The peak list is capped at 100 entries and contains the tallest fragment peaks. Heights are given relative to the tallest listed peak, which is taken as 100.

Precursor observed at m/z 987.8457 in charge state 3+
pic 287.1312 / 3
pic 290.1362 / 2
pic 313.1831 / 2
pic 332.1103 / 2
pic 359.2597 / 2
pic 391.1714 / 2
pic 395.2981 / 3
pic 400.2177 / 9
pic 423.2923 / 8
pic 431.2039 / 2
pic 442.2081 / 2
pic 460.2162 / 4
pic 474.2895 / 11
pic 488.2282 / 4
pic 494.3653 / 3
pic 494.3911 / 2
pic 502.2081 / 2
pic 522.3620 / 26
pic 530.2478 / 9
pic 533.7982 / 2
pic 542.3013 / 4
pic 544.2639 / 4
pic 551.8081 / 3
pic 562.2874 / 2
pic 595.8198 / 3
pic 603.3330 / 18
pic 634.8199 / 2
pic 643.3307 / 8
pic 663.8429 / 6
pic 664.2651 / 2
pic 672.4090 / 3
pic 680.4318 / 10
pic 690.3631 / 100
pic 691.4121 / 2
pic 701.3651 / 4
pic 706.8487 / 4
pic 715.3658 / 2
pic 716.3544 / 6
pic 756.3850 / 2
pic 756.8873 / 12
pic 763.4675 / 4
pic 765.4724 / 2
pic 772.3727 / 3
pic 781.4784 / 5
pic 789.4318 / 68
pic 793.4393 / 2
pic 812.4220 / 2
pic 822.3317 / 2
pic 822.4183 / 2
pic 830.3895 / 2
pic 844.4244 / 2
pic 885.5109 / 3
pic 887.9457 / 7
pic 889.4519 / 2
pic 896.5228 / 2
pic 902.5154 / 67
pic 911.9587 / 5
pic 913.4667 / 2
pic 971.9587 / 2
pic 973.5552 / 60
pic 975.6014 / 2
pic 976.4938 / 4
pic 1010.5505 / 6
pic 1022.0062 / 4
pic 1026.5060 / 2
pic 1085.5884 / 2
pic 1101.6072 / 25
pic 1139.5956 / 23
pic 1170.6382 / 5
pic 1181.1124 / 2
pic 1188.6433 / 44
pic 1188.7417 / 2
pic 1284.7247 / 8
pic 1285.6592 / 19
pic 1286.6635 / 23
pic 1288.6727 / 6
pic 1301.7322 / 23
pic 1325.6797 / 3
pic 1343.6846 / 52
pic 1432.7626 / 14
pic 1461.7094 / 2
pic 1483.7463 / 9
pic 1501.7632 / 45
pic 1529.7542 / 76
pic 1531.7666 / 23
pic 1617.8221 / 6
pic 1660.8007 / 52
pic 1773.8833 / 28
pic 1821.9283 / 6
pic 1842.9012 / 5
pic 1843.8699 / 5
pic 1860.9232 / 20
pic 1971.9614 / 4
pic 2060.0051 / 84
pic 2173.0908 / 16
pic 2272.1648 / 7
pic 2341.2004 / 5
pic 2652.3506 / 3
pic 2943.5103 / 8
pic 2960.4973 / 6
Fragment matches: y3+ 359.2597, y4+ 474.2895, y5+ 603.3330, y6+ 690.3631, y7+ 789.4318, y8+ 902.5154, y9+ 973.5552, y10+ 1101.6072, y11+ 1188.6433, y12+ 1301.7322, y13+ 1432.7626, y16++ 911.9587, y17++ 976.4938, b4+ 423.2923, b5+ 522.3620, b7+ 680.4318, b8+ 781.4784, b10+ 1010.5505, b11+ 1139.5956, b12+ 1286.6635, b13+ 1343.6846, b14+ 1529.7542, b15+ 1660.8007, b16+ 1773.8833, b17+ 1860.9232, b19+ 2060.0051, b20+ 2173.0908, b21+ 2272.1648, y10-H2O++ 542.3013, y11-H2O+ 1170.6382, b8-H2O+ 763.4675, b13-H2O+ 1325.6797, b17-H2O+ 1842.9012, b17-NH3+ 1843.8699, b18-NH3+ 1971.9614, b22-H2O+ 2341.2004, a4+ 395.2981, a5+ 494.3653, a14+ 1501.7632, internal QAL 313.1831, internal SED 332.1103, internal LSQA 400.2177, internal GWML 488.2282
Interpretation: VPILVGTTNDEFGWMLSQALVSEDVLK, probability 0.98
Formula: C134H213N31O42S | Calculated mass: 2960.5205 Da | Mass error: -1.8 ppm | Matched intensity: 80% | Bonds covered: 19 of 26 | Protein: Carboxylic ester hydrolase (ces3, A0A6P6RBN3) | Protein positions: 330-356 | Observed mass: 2960.515 Da

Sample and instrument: Digestion protease: trypsin. The peptides were measured on timsTOF Pro.